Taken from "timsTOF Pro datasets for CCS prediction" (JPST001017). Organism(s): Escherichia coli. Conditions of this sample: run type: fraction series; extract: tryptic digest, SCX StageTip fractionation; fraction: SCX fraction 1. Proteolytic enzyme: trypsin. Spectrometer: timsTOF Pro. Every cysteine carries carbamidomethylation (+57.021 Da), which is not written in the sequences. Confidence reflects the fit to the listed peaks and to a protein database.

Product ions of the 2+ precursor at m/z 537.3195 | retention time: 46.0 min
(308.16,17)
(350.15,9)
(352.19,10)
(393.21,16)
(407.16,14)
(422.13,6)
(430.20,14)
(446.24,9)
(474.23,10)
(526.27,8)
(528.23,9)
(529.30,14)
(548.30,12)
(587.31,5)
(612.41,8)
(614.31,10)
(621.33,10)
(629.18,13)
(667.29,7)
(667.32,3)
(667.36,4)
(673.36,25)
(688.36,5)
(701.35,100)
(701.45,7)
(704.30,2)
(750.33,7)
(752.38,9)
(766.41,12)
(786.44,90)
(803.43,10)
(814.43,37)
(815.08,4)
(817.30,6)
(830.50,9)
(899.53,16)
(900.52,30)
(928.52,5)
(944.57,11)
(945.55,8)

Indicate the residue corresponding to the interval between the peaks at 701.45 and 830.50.
Spacing 129.05 -> glutamate (E), residue mass 129.04.

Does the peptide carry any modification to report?
No, none.

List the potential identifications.
  SRETLNLLK - 99%

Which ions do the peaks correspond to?
y6+ 701.45, y7+ +E 830.50, b4+ 474.23, b5+ +L 587.31, b6+ +N 701.35, b7+ +L 814.43, a4+ 446.24, a6+ 673.36, a7+ 786.44

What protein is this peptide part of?
Uncharacterized protein YfgD (yfgD, P76569), residues 16 to 24.